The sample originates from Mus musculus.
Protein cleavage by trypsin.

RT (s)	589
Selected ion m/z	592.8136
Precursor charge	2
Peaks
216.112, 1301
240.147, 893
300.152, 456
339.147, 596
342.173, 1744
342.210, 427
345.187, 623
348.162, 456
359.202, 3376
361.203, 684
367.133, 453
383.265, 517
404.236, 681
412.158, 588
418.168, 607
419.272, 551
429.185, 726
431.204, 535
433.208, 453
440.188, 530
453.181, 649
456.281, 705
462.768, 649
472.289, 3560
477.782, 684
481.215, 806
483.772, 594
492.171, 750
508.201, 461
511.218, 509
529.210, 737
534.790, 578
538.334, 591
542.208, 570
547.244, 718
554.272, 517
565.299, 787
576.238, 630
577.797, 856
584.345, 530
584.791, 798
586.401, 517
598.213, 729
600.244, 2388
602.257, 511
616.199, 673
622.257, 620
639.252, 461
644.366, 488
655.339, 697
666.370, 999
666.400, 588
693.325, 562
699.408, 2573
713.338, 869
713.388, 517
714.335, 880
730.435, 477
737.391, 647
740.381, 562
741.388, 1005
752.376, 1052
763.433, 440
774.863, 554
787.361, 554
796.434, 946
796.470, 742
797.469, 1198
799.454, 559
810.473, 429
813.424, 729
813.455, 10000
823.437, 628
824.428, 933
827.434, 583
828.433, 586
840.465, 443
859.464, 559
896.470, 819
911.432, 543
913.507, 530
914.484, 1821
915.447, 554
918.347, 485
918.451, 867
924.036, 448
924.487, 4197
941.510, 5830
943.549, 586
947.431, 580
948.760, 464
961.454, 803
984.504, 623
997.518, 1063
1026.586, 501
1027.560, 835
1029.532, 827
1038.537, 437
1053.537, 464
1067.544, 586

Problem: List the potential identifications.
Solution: [Carbamidomethyl]-WQNNLLPSR, probability 0.90

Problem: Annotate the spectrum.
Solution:
- y7, 813.455
- y8, 941.510
- y8-NH3, 924.487
- y4, 472.289
- y3, 359.202
- y6, 699.408
- b4, 600.244
- y3-NH3, 342.173
- a1, 216.112
- y7-NH3, 796.434
- b5, 713.338

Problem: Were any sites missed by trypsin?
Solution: No missed cleavages.

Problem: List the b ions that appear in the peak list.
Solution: b4 and b5.

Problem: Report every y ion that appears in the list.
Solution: y3, y4, y6, y7 and y8.